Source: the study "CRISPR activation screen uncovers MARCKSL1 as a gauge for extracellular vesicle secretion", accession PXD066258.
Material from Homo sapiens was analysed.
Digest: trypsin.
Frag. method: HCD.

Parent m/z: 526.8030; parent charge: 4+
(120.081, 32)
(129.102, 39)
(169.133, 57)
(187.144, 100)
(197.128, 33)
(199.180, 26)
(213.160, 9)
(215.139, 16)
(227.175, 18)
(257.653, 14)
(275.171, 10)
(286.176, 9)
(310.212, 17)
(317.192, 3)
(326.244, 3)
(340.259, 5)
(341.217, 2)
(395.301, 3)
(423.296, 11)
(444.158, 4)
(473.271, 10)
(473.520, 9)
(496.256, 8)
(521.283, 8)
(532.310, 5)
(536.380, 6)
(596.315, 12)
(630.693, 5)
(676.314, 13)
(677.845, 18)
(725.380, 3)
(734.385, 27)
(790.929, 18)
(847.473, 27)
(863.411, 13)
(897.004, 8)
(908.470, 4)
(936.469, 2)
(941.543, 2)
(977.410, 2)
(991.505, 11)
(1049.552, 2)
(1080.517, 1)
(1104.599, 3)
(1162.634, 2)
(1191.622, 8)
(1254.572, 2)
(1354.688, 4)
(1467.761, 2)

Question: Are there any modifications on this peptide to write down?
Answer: Negative.

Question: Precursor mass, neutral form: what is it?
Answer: 2103.183 Da, i.e. (m/z − 1.00728) × 4.

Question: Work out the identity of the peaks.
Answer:
275.171,y3 +AGK
532.310,y5 +EK
863.411,y8 +ESD
991.505,y9 +K
496.256,y9++
1104.599,y10 +I
1191.622,y11 +S
596.315,y11++
1354.688,y12 +Y
677.845,y12++
1467.761,y13 +L
734.385,y13++
790.929,y14++ +L
847.473,y15++ +L
897.004,y16++ +V
630.693,y17+++ +P
473.271,y17++++
215.139,b2 +TL
129.102,y1-H2O
257.653,y5-H2O++
725.380,y13-H2O++
197.128,b2-H2O
187.144,a2
199.180,int. LL-CO
213.160,int. VL
227.175,int. LL
310.212,int. LPV
326.244,int. VLL
340.259,int. LLL
423.296,int. LPVL
536.380,int. PVLLL
473.520,y17++++ isotope

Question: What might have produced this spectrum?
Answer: TLPVLLLYSIKESDEKAGK
Certainty: confident, 99%
Close rivals: -